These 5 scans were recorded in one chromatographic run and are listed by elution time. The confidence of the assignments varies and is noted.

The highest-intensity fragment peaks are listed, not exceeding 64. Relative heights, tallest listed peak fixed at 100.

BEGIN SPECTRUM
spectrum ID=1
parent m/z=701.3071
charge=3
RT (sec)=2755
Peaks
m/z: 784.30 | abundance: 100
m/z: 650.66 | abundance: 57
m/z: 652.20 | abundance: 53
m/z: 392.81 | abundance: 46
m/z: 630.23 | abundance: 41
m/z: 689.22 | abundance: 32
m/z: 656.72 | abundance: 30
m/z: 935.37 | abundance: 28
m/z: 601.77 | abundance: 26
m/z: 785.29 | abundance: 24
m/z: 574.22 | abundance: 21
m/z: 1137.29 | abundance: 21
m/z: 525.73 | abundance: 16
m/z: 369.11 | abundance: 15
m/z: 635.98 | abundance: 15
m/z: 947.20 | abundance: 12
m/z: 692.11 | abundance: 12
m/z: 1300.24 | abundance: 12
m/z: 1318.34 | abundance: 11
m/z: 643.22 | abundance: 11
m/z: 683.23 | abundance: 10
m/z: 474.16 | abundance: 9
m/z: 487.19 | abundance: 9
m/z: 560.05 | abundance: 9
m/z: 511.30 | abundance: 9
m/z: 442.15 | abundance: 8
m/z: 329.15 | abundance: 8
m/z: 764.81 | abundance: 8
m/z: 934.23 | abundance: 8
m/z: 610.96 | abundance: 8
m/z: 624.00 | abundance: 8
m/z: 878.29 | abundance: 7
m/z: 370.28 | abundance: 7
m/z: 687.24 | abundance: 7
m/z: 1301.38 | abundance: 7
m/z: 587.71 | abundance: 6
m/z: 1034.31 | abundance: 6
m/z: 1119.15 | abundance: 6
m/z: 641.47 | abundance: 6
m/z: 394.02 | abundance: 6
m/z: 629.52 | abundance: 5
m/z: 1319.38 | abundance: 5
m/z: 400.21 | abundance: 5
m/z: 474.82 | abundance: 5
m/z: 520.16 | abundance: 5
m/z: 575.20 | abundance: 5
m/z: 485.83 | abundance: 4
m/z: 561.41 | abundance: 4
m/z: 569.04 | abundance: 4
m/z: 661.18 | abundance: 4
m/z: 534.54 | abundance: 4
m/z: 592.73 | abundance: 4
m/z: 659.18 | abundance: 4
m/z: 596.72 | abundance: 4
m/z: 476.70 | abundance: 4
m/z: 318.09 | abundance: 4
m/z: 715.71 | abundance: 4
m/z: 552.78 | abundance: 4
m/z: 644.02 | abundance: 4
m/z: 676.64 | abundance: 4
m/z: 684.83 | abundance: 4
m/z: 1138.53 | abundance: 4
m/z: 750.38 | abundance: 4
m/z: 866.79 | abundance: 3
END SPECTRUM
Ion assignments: [(329.15, "y3 +GPR"), (400.21, "y4 +A"), (487.19, "y5 +S"), (574.22, "y6 +S"), (687.24, "y7 +I"), (784.30, "y8 +P"), (392.81, "y8++"), (474.16, "y9++ +Y"), (1034.31, "y10 +S"), (561.41, "y11++ +S"), (1318.34, "b10"), (764.81, "b12++ +PI"), (652.20, "b4-H2O"), (442.15, "b7-H3PO4++"), (1137.29, "b9-H2O"), (650.66, "b10-H2O++"), (659.18, "b11-H3PO4++"), (715.71, "b12-H3PO4++"), (878.29, "b15-H2O++"), (866.79, "b16-H3PO4++"), (369.11, "a1"), (575.20, "y6 M+1"), (785.29, "y8 M+1"), (1319.38, "b10 M+1")]
Call: (tmt)-S(ph)SSVGS(ph)SSSYPISSAGPR
Match confidence: very weak, 15%
Not ruled out: (tmt)-SS(ph)SVGS(ph)SSSYPISSAGPR - very weak, 15%; (tmt)-SS(ph)S(ph)VGSSSSYPISSAGPR - very weak, 15%; (tmt)-S(ph)SS(ph)VGSSSSYPISSAGPR - very weak, 10%

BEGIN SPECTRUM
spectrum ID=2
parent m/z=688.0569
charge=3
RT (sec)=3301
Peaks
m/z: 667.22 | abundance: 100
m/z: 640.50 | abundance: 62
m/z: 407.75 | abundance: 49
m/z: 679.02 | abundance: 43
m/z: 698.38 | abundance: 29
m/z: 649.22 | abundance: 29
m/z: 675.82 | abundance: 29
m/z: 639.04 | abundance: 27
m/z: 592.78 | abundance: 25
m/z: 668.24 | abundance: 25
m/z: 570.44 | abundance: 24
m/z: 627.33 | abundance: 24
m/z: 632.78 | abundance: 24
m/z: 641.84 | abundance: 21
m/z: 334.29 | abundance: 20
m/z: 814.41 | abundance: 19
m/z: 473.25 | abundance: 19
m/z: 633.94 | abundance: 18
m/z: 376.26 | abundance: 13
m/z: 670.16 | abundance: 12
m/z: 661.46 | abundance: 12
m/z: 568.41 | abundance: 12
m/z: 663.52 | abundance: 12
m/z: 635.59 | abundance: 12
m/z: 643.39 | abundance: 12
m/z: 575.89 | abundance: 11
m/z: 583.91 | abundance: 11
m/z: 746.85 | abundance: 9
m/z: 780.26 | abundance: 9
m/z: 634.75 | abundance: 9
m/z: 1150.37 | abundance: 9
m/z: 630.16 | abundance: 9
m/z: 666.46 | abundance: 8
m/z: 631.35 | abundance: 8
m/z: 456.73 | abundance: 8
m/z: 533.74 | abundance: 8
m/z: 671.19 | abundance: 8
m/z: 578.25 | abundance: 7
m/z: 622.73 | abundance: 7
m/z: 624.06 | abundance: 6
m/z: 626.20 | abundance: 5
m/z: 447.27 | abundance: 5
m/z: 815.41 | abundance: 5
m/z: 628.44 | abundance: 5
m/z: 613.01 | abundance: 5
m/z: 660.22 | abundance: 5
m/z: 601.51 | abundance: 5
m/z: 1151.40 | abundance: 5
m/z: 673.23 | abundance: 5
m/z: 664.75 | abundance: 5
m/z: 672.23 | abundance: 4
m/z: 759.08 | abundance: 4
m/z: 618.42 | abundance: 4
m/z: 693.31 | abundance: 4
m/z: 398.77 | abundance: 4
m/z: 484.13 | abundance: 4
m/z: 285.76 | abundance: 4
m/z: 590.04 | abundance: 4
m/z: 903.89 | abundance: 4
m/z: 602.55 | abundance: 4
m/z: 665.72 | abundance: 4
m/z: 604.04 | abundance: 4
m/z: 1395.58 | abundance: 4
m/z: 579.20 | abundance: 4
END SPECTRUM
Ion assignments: [(376.26, "y1 +K(tmt)"), (473.25, "y2 +P"), (570.44, "y3 +P"), (285.76, "y3++"), (667.22, "y4 +P"), (334.29, "y4++"), (780.26, "y5 +L"), (575.89, "y9++"), (533.74, "b6++"), (641.84, "b8++ +SE"), (1395.58, "b9 +L"), (627.33, "b2-NH3"), (814.41, "b4-H3PO4"), (407.75, "b4-H3PO4++"), (568.41, "b7-H2O++"), (592.78, "b8-H3PO4++"), (632.78, "b8-H2O++"), (649.22, "b9-H3PO4++ or y4-H2O"), (698.38, "b9++ or b10-H3PO4++"), (746.85, "b10++ or b11-H3PO4++"), (628.44, "b2-NH3 M+1"), (668.24, "y4 M+1"), (815.41, "b4-H3PO4 M+1")]
Call: (tmt)-K(tmt)GTS(ph)PGSELPPPK(tmt)
Match confidence: strong, 90%
Not ruled out: (tmt)-K(tmt)GT(ph)SPGSELPPPK(tmt) - very weak, 10%
Chemical formula: C81[13C]12H156N18[15N]3O28P
Intensity explained: 54%
Source protein: Protein PRRC2A (Prrc2a, Q7TSC1)

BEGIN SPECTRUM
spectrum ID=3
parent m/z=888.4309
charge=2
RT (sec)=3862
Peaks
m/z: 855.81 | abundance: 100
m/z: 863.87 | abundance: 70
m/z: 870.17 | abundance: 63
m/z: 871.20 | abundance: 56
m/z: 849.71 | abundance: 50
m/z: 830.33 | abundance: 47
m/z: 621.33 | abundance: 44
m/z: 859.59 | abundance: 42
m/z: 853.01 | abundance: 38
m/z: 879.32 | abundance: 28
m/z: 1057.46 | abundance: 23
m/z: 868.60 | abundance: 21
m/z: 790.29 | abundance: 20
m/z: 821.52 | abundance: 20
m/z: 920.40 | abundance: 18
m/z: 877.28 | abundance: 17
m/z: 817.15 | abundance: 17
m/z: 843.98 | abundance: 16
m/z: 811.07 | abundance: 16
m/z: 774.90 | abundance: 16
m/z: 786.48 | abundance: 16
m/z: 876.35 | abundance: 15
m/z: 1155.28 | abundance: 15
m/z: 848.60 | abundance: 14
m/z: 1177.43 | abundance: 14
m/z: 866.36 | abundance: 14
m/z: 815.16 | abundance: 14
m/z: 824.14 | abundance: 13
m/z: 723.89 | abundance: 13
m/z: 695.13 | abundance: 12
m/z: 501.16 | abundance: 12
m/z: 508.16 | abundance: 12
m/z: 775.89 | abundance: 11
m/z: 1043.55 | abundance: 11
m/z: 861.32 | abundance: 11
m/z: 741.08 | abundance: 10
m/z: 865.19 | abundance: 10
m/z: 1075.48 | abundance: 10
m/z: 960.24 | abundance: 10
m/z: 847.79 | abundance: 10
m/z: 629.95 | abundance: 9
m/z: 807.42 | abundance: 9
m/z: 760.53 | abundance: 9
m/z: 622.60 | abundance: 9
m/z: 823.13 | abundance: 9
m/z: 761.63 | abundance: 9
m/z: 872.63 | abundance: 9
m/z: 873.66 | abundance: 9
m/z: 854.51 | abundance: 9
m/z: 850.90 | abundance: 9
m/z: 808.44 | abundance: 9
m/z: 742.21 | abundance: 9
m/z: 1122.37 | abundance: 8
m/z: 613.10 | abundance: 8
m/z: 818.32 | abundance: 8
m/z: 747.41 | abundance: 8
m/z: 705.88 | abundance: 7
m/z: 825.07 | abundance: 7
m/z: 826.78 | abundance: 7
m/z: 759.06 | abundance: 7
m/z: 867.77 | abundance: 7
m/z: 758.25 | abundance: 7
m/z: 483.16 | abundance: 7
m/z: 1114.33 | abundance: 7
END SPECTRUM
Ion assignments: [(508.16, "y4"), (621.33, "y5 +I"), (823.13, "y7 +SD"), (920.40, "y8 +P"), (1177.43, "y11 +SGL"), (1155.28, "b9"), (501.16, "b3-H3PO4"), (758.25, "b6-H3PO4"), (1057.46, "b9-H3PO4"), (879.32, "parent-H2O++")]
Call: (tmt)-SS(ph)DSGLPSDIPHVR
Match confidence: weak, 50%
Not ruled out: (tmt)-S(ph)SDSGLPSDIPHVR - very weak, 35%
Source protein: Trem-like transcript 1 protein (Treml1, Q8K558)

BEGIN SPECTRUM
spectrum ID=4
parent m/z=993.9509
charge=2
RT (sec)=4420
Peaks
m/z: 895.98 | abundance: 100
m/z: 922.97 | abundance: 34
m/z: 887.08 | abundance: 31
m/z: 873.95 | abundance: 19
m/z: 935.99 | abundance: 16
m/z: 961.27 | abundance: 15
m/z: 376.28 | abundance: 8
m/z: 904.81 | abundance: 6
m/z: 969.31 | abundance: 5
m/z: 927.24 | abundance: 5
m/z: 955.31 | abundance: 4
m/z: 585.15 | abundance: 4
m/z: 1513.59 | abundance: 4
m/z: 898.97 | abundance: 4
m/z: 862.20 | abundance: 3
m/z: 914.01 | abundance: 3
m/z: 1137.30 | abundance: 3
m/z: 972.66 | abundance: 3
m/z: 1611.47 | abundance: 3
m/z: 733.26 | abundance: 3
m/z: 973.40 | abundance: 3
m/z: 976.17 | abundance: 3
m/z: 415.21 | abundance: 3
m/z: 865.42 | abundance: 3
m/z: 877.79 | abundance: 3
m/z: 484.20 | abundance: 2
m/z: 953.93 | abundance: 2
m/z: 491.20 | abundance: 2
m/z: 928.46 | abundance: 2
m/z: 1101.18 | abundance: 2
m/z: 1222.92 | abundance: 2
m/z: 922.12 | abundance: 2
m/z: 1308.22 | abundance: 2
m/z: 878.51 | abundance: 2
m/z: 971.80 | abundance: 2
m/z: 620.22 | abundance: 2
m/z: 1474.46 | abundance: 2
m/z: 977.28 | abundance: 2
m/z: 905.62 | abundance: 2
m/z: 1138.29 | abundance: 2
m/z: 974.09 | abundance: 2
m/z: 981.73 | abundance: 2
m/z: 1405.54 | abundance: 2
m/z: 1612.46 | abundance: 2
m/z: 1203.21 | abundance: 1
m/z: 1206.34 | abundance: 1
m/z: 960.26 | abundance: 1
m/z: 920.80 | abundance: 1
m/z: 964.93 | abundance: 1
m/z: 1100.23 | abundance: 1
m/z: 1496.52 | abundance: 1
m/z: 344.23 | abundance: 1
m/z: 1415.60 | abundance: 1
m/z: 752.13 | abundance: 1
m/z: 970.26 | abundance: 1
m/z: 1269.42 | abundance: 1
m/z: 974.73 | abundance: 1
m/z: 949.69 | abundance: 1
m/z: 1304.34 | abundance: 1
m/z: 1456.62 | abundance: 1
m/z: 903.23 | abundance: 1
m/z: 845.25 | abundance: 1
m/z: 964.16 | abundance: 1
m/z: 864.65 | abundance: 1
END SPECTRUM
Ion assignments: [(376.28, "y1 +K(tmt)"), (491.20, "y2 +D"), (733.26, "y4 +LE"), (862.20, "y5 +E"), (1137.30, "y7 +FQ"), (415.21, "b2 +(tmt)-NA"), (1611.47, "b11"), (973.40, "y6-NH3"), (1474.46, "y10-H3PO4"), (484.20, "b3-H3PO4"), (585.15, "b4-H3PO4"), (752.13, "b5-H3PO4"), (1269.42, "b9-H3PO4"), (1513.59, "b11-H3PO4"), (969.31, "a6"), (1138.29, "y7 M+1"), (1612.46, "b11 M+1")]
Call: (tmt)-NAS(ph)TS(ph)FQELEDK(tmt)
Match confidence: moderate, 80%
Not ruled out: (tmt)-NAST(ph)S(ph)FQELEDK(tmt) - very weak, 5%
Source protein: DnaJ homolog subfamily C member 2 (Dnajc2, P54103)

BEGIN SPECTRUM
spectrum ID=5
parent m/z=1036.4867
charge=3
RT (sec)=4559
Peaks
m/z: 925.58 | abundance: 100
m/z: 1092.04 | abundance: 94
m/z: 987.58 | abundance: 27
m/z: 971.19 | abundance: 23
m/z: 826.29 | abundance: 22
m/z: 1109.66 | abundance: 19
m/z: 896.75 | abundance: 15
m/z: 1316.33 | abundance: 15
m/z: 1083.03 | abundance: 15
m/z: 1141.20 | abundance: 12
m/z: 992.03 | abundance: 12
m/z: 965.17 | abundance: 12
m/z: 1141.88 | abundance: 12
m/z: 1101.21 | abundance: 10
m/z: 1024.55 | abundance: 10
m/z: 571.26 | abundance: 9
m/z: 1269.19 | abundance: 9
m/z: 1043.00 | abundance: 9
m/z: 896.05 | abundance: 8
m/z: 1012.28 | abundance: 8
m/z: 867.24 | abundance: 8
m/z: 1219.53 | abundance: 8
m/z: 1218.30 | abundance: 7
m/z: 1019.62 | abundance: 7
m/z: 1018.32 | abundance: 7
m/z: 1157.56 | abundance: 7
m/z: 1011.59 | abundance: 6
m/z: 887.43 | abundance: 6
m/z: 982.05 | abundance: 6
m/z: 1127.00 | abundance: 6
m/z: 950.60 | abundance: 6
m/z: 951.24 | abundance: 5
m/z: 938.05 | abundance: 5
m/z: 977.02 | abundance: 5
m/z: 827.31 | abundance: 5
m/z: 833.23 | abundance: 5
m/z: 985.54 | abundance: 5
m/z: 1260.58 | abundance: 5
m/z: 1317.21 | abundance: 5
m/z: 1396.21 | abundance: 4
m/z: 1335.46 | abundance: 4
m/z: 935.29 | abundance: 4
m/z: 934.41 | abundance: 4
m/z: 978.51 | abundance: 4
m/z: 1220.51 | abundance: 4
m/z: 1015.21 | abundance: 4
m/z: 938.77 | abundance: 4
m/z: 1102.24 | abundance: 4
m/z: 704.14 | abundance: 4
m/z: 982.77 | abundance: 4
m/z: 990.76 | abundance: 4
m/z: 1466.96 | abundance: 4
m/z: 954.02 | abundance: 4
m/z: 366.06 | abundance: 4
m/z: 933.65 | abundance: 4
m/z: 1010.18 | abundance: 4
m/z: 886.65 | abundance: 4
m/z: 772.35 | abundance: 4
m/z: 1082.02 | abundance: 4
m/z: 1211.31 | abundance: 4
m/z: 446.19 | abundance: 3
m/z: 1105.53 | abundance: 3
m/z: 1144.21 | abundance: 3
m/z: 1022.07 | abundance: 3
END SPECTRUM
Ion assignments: [(446.19, "y4"), (704.14, "y6 +EE"), (833.23, "y7 +E"), (934.41, "y8 +T"), (1101.21, "y9 +S(ph)"), (1316.33, "y11 +SQ"), (772.35, "y13++ +NL"), (1092.04, "y19++"), (1141.20, "y20++ +V"), (1269.19, "y23++ +PSA"), (571.26, "b3 +(tmt)-NLN"), (826.29, "b6 +PSA"), (925.58, "b7 +V"), (1109.66, "b9 +PS"), (1335.46, "b11 +PE"), (896.75, "b15++"), (1396.21, "b23++"), (1043.00, "y19-H3PO4++"), (1083.03, "y19-H2O++"), (827.31, "b6 M+1"), (1102.24, "y9 M+1"), (1317.21, "y11 M+1")]
Call: (tmt)-NLNPSAVPSPETQNLSQS(ph)TEEEEAAR
Match confidence: moderate, 80%
Not ruled out: (tmt)-NLNPSAVPSPETQNLS(ph)QSTEEEEAAR - very weak, 10%; (tmt)-NLNPSAVPSPETQNLSQST(ph)EEEEAAR - very weak, 5%
Source protein: CMRF35-like molecule 9 (Cd300lg, Q1ERP8)

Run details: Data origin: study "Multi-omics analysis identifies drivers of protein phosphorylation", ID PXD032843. The sample was sourced from Mus musculus. Sample conditions: strain: Collaborative Cross strains (mixed in multiplex); material: liver; treatment: fasted 6 hours; extract: Fe-NTA phosphopeptide enrichment; multiplexed samples: male and female mice of 58 Collaborative Cross strains plus pooled reference. The protease used was trypsin. For these spectra the fragmentation method was CID. Fragment masses are of low resolution, good to about 0.5 m/z.